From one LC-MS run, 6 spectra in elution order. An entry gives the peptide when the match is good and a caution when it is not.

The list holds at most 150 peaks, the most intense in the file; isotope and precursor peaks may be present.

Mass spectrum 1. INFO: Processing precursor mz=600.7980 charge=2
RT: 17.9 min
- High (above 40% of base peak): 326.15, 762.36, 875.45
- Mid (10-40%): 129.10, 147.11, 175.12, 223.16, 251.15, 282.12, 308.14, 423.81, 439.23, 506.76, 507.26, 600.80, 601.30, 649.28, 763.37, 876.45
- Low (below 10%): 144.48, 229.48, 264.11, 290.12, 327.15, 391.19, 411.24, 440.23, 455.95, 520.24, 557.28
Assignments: y1+ = 175.12 | y3+ = 391.19 | y4+ = 520.24 | y5+ = 649.28 | y6+ = 762.36 | y7+ = 875.45 | y8++ = 506.76 | y9++ = 557.28 | b3+ = 326.15 | b4+ = 439.23 | b3-H2O+ = 308.14 | a4+ = 411.24 | parent++ = 600.80 | internal HI-CO = 223.16 | internal HI = 251.15 | b3+ iso1 = 327.15 | b4+ iso1 = 440.23 | y8++ iso1 = 507.26 | parent++ iso1 = 601.30 | y6+ iso1 = 763.37 | y7+ iso1 = 876.45
Possible sequences: {"STHILEESER": "near certain, 99%"}
Mods: none | Bond coverage: 8 of 9 | Residues the ladder does not order: S8-E9

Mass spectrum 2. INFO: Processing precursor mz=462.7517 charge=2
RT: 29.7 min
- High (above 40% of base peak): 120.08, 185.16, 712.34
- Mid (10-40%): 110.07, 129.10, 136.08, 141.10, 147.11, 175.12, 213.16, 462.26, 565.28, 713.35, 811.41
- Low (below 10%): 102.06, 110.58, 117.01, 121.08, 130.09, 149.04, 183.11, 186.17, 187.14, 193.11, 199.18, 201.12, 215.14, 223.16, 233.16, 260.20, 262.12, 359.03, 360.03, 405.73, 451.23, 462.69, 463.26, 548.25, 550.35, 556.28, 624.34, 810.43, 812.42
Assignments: y1+ = 175.12 | y3+ = 451.23 | y4+ = 565.28 | y5+ = 712.34 | y6+ = 811.41 | b2+ = 213.16 | y4-NH3+ = 548.25 | a2+ = 185.16 | internal FN = 262.12 | imm(E) = 102.06 | imm(F) = 120.08 | imm(F) iso1 = 121.08 | a2+ iso1 = 186.17 | y5+ iso1 = 713.35 | y6+ iso1 = 812.42
Possible sequences: {"IVFNFER": "near certain, 99%"}
Mods: none | Bond coverage: 5 of 6 | Residues the ladder does not order: F5-E6

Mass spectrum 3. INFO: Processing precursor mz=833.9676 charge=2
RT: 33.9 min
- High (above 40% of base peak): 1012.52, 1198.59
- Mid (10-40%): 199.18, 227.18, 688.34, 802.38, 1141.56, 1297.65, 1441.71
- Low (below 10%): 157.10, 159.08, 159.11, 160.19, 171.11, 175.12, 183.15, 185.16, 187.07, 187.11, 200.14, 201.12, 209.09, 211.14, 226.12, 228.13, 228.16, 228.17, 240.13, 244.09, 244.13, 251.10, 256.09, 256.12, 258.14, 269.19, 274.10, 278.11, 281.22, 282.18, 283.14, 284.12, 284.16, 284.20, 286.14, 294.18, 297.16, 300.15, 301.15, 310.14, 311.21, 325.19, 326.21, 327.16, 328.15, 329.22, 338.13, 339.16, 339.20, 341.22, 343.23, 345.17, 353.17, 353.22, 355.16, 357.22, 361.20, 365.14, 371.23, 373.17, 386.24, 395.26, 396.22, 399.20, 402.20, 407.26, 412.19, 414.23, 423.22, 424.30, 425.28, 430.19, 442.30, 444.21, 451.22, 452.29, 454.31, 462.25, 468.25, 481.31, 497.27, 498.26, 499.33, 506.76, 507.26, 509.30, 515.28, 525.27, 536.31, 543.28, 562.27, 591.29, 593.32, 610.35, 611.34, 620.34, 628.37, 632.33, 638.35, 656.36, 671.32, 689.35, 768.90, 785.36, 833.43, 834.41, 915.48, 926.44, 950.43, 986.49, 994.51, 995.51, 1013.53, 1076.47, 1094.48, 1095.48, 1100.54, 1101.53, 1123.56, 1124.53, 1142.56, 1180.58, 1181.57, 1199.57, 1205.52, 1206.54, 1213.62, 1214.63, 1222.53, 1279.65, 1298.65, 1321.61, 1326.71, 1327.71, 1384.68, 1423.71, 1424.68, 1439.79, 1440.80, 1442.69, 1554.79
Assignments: y5+ = 632.33 | y6+ = 986.49 | y7+ = 1100.54 | y8+ = 1213.62 | y9+ = 1326.71 | y10+ = 1439.79 | b2+ = 228.13 | b3+ = 341.22 | b4+ = 454.31 | y2-NH3+ = 258.14 | y3-NH3+ = 371.23 | b7-H2O++ = 509.30 | a2+ = 200.14 | y8+ iso1 = 1214.63 | y9+ iso1 = 1327.71 | y10+ iso1 = 1440.80
Possible sequences: {"NIIIINK(+226.08)EDIQK": "long shot, 25%", "NIIIINKEDIQK(+226.08)": "long shot, 10%"}
Localization is not certain.

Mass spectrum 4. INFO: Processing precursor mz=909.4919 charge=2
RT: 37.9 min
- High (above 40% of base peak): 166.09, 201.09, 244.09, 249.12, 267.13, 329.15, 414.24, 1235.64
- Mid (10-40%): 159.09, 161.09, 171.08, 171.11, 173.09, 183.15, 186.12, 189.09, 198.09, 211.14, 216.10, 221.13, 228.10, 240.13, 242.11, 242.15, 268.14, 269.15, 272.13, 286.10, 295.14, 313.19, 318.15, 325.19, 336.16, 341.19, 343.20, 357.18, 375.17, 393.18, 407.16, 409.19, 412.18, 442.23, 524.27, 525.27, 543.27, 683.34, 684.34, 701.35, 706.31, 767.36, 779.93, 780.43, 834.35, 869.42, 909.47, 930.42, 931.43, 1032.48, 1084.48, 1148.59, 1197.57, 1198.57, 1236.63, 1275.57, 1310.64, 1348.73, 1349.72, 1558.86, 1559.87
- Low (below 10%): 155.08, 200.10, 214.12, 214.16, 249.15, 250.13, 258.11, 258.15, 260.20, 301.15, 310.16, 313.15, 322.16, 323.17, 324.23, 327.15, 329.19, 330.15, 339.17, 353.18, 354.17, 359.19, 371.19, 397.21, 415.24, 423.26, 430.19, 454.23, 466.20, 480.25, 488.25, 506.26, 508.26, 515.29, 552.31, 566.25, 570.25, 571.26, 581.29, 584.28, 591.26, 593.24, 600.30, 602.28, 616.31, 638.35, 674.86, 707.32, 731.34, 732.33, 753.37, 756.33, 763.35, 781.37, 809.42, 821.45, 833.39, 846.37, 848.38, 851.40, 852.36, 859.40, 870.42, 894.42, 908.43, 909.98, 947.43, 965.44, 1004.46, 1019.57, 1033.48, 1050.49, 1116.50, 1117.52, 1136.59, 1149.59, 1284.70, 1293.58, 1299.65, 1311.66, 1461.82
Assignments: y2+ = 260.20 | y3+ = 423.26 | y6+ = 1019.57 | y8+ = 1235.64 | y9+ = 1348.73 | y9++ = 674.86 | y10+ = 1461.82 | y11+ = 1558.86 | y11++ = 779.93 | b4+ = 357.18 | y12-H2O++ = 821.45 | b3-H2O+ = 242.11 | b4-H2O+ = 339.17 | y11++ iso1 = 780.43 | y8+ iso1 = 1236.63 | y9+ iso1 = 1349.72 | y11+ iso1 = 1559.87
Possible sequences: {"GTTPILSEK(+226.08)IEYIK": "toss-up, 40%"}

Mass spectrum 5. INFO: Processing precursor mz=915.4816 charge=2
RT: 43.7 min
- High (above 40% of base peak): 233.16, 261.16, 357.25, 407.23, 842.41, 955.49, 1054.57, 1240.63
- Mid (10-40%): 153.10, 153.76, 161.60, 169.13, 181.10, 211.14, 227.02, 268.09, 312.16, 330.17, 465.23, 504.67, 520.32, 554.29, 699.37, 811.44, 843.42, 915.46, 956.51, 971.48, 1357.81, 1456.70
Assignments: y3+ = 407.23 | y4+ = 554.29 | y7+ = 842.41 | y8+ = 955.49 | y9+ = 1054.57 | y10+ = 1240.63 | y12+ = 1456.70 | b2+ = 261.16 | a2+ = 233.16 | internal IDT-H2O = 312.16 | internal IDT = 330.17
Possible sequences: {"IFIDTWVLSSNFPYK": "near certain, 99%"}
Mods: none | Bond coverage: 8 of 14 | Residues the ladder does not order: I1-F2, D4-T5, S9-N11, P13-K15

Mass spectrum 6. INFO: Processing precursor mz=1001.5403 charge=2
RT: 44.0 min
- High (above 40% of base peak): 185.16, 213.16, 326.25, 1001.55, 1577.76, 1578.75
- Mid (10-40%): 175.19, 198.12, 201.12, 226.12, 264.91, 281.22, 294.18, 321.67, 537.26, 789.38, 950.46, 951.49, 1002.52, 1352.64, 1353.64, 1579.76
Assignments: y2+ = 294.18 | y4+ = 537.26 | y7+ = 950.46 | y11+ = 1352.64 | y13+ = 1577.76 | y13++ = 789.38 | b2+ = 213.16 | b3+ = 326.25 | a2+ = 185.16 | internal PQ-CO = 198.12 | internal TV = 201.12 | internal PQ = 226.12 | y11+ iso1 = 1353.64
Possible sequences: {"LVIVPQSTVDNWLNEFK": "very likely, 90%"}
Mods: none | Bond coverage: 7 of 16 | Residues the ladder does not order: L1-V2, P5-Q6, S7-D10, N11-L13, N14-E15, F16-K17

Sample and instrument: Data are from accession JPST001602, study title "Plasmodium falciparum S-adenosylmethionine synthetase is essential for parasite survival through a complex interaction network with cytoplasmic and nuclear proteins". Conditions of this sample: organism: Plasmodium falciparum; strain: NF54; extract: streptavidin pull-down of biotinylated proteins; method: nanoLC-MS/MS Orbitrap Exploris 480 DDA positive mode. The digesting enzyme was trypsin. Precursors were fragmented using HCD.